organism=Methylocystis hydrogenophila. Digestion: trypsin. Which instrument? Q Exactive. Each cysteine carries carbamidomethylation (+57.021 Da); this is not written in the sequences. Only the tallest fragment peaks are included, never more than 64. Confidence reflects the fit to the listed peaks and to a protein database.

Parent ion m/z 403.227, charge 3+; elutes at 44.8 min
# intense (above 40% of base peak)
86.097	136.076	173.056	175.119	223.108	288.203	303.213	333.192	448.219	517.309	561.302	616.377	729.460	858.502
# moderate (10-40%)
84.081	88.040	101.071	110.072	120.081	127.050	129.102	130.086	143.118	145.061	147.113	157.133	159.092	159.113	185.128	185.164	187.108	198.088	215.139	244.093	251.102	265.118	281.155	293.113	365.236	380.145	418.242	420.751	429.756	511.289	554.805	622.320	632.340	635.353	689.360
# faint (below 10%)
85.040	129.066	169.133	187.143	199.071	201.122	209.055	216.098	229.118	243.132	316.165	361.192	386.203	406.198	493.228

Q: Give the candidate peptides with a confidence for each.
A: VSYELVVDKR
Probability correct: 0.99
Other possibilities: -

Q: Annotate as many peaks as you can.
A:
84.081	Imm-K-NH3
86.097	Imm-L/I
88.040	Imm-D
136.076	Imm-Y
159.113	a2+
175.119	y1+
187.108	b2+
303.213	y2+
365.236	y6++
380.145	internal-SYE
406.198	internal-YEL
418.242	y3+
420.751	y7-H2O++
429.756	y7++
493.228	internal-SYEL
511.289	y8++
517.309	y4+
554.805	y9++
616.377	y5+
729.460	y6+
858.502	y7+
Another precursor seems to contribute: DGALDWK/2 at m/z 402.70, with y1+ 147.113, b2+ 173.056, b3+ 244.093, y2+ 333.192, y3+ 448.219, y4+ 561.302, y5+ 632.340, y6+ 689.360